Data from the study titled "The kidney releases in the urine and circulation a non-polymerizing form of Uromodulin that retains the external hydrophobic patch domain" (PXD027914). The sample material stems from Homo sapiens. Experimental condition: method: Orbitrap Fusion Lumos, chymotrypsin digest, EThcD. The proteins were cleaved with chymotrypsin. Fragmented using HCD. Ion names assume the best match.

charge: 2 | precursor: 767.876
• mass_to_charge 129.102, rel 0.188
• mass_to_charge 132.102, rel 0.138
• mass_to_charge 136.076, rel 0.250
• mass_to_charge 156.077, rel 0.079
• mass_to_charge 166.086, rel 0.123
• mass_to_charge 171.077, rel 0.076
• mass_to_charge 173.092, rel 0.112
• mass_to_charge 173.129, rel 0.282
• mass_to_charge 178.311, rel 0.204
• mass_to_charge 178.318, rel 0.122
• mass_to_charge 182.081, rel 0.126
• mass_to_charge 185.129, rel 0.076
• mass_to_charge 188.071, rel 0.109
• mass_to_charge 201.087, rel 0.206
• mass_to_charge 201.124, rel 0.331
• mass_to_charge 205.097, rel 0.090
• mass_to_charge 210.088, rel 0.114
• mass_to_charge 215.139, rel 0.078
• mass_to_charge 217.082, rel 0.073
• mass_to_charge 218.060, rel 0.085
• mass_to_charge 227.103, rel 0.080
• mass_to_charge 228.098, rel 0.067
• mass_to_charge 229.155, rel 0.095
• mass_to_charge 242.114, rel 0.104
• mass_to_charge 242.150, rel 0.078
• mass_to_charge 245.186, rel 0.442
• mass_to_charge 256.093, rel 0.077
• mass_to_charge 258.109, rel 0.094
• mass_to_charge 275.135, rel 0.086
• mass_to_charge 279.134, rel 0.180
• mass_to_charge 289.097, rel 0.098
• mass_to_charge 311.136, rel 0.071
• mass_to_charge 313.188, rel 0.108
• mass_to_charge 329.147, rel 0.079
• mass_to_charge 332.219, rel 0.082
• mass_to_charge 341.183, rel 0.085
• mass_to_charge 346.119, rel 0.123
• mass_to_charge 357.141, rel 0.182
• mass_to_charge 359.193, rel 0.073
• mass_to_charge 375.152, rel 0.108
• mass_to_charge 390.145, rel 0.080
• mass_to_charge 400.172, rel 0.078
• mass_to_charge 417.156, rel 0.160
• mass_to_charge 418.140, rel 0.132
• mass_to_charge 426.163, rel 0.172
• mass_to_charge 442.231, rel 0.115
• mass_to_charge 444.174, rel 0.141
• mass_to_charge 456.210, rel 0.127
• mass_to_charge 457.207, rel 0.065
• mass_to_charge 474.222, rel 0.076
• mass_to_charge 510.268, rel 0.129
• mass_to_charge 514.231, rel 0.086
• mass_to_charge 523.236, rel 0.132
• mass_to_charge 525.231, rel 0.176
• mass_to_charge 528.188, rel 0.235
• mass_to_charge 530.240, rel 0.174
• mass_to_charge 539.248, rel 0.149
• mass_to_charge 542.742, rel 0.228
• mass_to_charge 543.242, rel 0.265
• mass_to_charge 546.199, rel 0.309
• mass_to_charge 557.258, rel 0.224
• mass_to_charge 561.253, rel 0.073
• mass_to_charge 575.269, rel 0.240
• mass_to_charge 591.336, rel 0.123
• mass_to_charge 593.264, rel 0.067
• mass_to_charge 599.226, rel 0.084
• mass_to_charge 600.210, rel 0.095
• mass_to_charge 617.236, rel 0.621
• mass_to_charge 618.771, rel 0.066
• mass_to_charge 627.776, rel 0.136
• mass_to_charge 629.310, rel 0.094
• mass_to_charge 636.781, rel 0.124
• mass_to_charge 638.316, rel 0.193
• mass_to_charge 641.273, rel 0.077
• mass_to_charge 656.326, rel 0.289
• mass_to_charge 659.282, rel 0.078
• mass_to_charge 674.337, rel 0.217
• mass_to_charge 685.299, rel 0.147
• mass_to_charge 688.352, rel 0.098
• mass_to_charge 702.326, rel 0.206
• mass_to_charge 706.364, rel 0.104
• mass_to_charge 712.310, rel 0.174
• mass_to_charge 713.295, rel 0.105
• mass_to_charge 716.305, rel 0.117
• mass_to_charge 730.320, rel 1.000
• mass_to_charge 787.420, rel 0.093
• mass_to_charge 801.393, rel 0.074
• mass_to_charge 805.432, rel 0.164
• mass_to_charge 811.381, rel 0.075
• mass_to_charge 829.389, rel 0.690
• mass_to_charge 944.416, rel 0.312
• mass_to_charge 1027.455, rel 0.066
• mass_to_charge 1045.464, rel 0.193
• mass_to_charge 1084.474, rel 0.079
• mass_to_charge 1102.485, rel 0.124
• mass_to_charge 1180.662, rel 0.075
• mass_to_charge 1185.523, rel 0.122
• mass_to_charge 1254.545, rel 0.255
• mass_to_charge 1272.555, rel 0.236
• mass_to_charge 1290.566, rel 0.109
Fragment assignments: 132.102 y1 | 173.092 a2 | 173.129 int(SL-CO) | 185.129 int(AI) | 201.087 b2 | 201.124 int(SL) | 217.082 int(DT) | 218.060 int(GC[Carbamidomethyl]) | 245.186 y2 | 258.109 b3 | 289.097 int(C[Carbamidomethyl]Q) | 313.188 int(QAI) | 332.219 y3 | 346.119 int(GC[Carbamidomethyl]Q) | 359.193 int(GTSL) | 375.152 int(DTGT) | 390.145 a4 | 417.156 int(GC[Carbamidomethyl]QA) | 418.140 b4 | 528.188 b5-H2O | 546.199 b5 | 591.336 y6 | 599.226 b6-H2O | 600.210 b6-NH3 | 617.236 b6 | 688.352 y7-H2O | 702.326 a7 | 706.364 y7 | 712.310 b7-H2O | 713.295 b7-NH3 | 730.320 b7 | 787.420 y8-H2O | 801.393 a8 | 805.432 y8 | 811.381 b8-H2O | 829.389 b8 | 944.416 b9 | 1027.455 b10-H2O | 1045.464 b10 | 1084.474 b11-H2O | 1102.485 b11 | 1185.523 b12-H2O | 1272.555 b13-H2O | 1290.566 b13
Leading candidate: AEGC[Carbamidomethyl]QAIVDTGTSLL 0.99
PTMs: carbamidomethylation on C4; Cleavages seen: 13 of 14; Specificity: one end was not made by the enzyme